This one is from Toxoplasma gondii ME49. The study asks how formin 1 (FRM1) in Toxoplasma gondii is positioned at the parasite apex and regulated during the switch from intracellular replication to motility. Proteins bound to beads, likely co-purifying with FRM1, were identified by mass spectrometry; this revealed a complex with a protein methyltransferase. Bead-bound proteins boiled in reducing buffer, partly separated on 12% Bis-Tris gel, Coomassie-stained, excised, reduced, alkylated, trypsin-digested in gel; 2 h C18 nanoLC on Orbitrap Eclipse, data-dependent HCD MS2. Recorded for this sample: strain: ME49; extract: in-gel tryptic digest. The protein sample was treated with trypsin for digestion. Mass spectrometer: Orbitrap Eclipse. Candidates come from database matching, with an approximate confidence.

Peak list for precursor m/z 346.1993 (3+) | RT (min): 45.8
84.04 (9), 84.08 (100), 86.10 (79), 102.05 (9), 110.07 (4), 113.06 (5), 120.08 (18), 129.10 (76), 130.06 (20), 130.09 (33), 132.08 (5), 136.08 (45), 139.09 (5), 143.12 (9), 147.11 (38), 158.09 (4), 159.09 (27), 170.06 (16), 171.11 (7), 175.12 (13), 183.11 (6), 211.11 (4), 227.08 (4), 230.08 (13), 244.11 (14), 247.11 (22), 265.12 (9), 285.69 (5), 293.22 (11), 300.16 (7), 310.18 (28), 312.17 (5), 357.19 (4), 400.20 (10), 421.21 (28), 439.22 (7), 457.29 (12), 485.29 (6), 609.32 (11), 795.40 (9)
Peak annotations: 84.04 [imm E-H2O]; 84.08 [imm K-NH3]; 86.10 [imm L/I]; 102.05 [imm E]; 129.10 [y1-H2O]; 130.09 [y1-NH3]; 136.08 [imm Y]; 143.12 [internal-GI-CO]; 147.11 [y1]; 159.09 [imm W]; 171.11 [internal-GI]; 211.11 [y3-H2O²⁺]; 244.11 [internal-WG]; 300.16 [internal-GIE]; 310.18 [y2]; 357.19 [internal-WGI]; 421.21 [y3-H2O]; 439.22 [y3]; 457.29 [a4]; 485.29 [b4]; 609.32 [y5]; 795.40 [y6]
Proposed sequence: LKWGIEYK 0.99
PTMs: none
Elemental formula: C51H77N11O12
Calculated mass: 1035.5753 Da
Precursor mass error: +0.7 ppm
Intensity explained: 76%
Backbone bonds with an ion: 6 of 7
Protein's organism: Toxoplasma gondii
Precursor neutral mass: 1035.576 Da
Stretches of unproven order: L1-K2